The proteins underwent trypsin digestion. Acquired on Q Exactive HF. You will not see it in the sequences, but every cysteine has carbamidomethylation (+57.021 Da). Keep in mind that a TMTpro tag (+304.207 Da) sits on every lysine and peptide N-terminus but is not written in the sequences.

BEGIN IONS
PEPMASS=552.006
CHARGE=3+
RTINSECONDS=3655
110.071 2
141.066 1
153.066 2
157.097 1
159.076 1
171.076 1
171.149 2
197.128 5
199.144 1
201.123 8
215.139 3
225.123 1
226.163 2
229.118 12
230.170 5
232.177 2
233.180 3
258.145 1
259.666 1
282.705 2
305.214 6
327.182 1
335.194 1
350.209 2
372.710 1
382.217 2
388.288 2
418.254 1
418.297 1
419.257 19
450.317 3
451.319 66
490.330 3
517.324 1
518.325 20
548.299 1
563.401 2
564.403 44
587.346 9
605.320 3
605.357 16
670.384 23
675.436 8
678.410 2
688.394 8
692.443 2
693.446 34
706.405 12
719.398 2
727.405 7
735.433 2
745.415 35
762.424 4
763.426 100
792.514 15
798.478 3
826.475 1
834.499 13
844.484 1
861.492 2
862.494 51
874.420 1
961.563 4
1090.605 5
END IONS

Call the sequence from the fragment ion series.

The precursor's neutral mass is 1652.996 Da, given m/z 552.006 and charge 3+.

y ions in order from the C-terminus, measured from water plus a proton (19.018):
y1 451.319: +432.301 = K(+304.21)
y2 564.403: +113.084 = L/I
y3 693.446: +129.043 = E
y4 792.514: +99.068 = V
Final y -> MH+: 861.49 = a stretch of undetermined residues

b series (read from the N-terminus; start 1.007, a proton):
b1 419.257: +418.250 = N with the terminal +304.21
b2 518.325: +99.068 = V
b3 605.357: +87.032 = S
b4 706.405: +101.048 = T
b5 763.426: +57.021 = G
b6 862.494: +99.068 = V
b7 961.563: +99.069 = V
b8 1090.605: +129.042 = E
Step from the last b ion to MH+ less water: 545.39 = a gap (could be K(+304.21) + L/I, in either order)

Result: NVSTGVVELK, 1652.996 Da (calculated). The mass differences alone cannot distinguish L from I.

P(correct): 99%
Fragment annotation:
141.07: TG-H2O internal
157.10: GV internal
159.08: TG internal
171.15: VV-CO internal
199.14: VV internal
201.12: VE-CO internal
226.16: y1++
229.12: VE internal
258.15: TGV internal
282.71: y2++
305.21: whole tag
419.26: b1+
451.32: y1+
490.33: a2+
518.33: b2+
564.40: y2+
587.35: b3-H2O+
605.36: b3+
675.44: y3-H2O+
678.41: a4+
688.39: b4-H2O+
693.45: y3+
706.41: b4+
735.43: a5+
745.42: b5-H2O+
763.43: b5+
792.51: y4+
834.50: a6+
844.48: b6-H2O+
862.49: b6+
961.56: b7+
1090.61: b8+